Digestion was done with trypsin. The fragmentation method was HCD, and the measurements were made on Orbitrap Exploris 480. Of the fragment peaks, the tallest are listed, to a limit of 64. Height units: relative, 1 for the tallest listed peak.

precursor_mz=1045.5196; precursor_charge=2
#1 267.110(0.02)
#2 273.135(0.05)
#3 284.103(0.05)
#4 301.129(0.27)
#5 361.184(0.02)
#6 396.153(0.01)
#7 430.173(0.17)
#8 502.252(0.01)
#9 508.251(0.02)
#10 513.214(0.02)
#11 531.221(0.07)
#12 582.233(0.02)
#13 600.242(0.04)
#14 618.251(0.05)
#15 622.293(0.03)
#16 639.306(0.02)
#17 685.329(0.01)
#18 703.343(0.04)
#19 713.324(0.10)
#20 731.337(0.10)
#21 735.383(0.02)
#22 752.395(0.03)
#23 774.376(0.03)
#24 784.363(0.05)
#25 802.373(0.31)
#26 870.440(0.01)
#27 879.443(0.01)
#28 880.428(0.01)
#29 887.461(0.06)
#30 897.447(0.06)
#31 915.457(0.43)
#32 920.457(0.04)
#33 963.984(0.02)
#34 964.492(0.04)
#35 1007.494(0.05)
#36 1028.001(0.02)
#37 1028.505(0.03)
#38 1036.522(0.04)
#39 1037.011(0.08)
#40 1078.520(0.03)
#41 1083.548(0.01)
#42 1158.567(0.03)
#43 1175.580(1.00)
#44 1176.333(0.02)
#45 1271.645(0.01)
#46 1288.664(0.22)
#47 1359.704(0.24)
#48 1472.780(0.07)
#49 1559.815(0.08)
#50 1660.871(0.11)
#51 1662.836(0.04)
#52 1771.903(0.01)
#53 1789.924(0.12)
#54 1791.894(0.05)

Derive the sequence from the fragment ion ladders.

The neutral mass calculated from the precursor m/z 1045.5196 and charge 2+ is 2089.025 Da.

The y ladder begins at 19.018 (water plus a proton) and is read from the C-terminus:
y(n) 361.184: +342.166 = possibly R + W (order not shown)
y(n) 508.251: +147.067 = F
y(n) 622.293: +114.042 = N
y(n) 735.383: +113.090 = L/I
y(n) 920.457: +185.074 = possibly A + N, or G + Q (order not shown)
y(n) 1007.494: +87.037 = S
y(n) 1078.520: +71.026 = A
y(n) 1175.580: +97.060 = P
y(n) 1288.664: +113.084 = L/I
y(n) 1359.704: +71.040 = A
y(n) 1472.780: +113.076 = L/I
y(n) 1559.815: +87.035 = S
y(n) 1660.871: +101.056 = T
y(n) 1789.924: +129.053 = E
End of the y ladder to MH+: 300.11 = possibly H + Y, or N + W (order not shown)

b series, N-terminal end first, starting from the mass of a proton (1.007):
b2 301.129: +300.122 = possibly H + Y, or N + W (order not shown)
b3 430.173: +129.044 = E
b4 531.221: +101.048 = T
b5 618.251: +87.030 = S
b6 731.337: +113.086 = L/I
b7 802.373: +71.036 = A
b8 915.457: +113.084 = L/I
b10 1083.548: +168.091 = possibly A + P (order not shown)

So far the sequence reads (300.122 Da)ETSLALPAS(185.074 Da)LNF(342.166 Da), with masses in place of the unread parts. Any L could be I.

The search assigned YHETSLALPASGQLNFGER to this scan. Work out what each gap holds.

YH accounts for the 300.122 gap (calc. 300.122).
GQ accounts for the 185.074 gap (calc. 185.080).
GER accounts for the 342.166 gap (calc. 342.165).
Its calculated mass is 2089.023 Da, and the precursor gives 2089.025.

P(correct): 0.99
Peaks accounted for: y11 = 1175.58, b8 = 915.46, b7 = 802.37, b2 = 301.13, y13 = 1359.70, y12 = 1288.66, b3 = 430.17, y17 = 1789.92, y16 = 1660.87, b6 = 731.34, b6-H2O = 713.32, precursor-NH3^2 = 1037.01, y15 = 1559.82, y14 = 1472.78, b4 = 531.22, b8-H2O = 897.45, a8 = 887.46, b5 = 618.25, b7-H2O = 784.36, y9 = 1007.49, a2 = 273.14, precursor-H2O^2 = 1036.52, y8 = 920.46, b5-H2O = 600.24, y18^2+i = 964.49, a6 = 703.34, y10 = 1078.52, y11-NH3 = 1158.57, a7 = 774.38, y5 = 622.29, y3 = 361.18, internal HE = 267.11, y18^2 = 963.98, y4 = 508.25, b4-H2O = 513.21, y6 = 735.38, b10 = 1083.55, y17-H2O = 1771.90, y12-NH3 = 1271.65